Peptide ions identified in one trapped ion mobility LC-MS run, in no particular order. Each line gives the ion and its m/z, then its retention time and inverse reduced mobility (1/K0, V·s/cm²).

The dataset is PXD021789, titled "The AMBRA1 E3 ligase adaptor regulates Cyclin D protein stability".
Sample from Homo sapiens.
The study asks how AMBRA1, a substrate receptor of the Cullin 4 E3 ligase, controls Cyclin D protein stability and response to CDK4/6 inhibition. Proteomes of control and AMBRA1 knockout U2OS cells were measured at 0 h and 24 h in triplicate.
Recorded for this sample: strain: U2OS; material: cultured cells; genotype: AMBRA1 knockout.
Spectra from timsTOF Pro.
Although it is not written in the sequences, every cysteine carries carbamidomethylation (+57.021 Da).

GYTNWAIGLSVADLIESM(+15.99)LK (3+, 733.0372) RT 42.1 min; 1/K0 = 0.946
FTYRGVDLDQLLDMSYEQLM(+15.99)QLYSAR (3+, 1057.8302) RT 41.4 min; 1/K0 = 1.078
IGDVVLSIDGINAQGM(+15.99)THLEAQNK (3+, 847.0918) RT 23.2 min; 1/K0 = 1.090
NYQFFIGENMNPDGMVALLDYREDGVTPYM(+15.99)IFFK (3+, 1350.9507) RT 40.9 min; 1/K0 = 1.220
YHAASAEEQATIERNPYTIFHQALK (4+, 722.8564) RT 21.0 min; 1/K0 = 0.953
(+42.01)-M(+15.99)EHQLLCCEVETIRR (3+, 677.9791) RT 18.7 min; 1/K0 = 0.920
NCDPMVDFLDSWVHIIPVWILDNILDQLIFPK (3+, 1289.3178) RT 47.4 min; 1/K0 = 1.234
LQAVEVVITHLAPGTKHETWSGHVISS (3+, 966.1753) RT 25.3 min; 1/K0 = 1.117
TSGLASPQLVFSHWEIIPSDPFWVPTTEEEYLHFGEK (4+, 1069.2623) RT 39.1 min; 1/K0 = 1.167
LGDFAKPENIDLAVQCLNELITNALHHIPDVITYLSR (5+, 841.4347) RT 47.0 min; 1/K0 = 1.064
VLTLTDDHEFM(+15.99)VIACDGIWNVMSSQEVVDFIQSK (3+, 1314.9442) RT 41.0 min; 1/K0 = 1.192
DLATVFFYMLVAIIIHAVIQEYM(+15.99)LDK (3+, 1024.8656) RT 47.6 min; 1/K0 = 1.193
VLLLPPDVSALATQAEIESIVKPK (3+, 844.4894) RT 36.7 min; 1/K0 = 1.087
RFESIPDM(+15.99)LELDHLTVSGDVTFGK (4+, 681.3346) RT 27.6 min; 1/K0 = 0.935
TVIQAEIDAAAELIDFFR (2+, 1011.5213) RT 46.2 min; 1/K0 = 1.198
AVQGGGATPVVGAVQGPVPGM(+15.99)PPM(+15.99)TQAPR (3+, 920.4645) RT 19.7 min; 1/K0 = 1.170
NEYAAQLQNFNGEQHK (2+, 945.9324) RT 14.1 min; 1/K0 = 1.152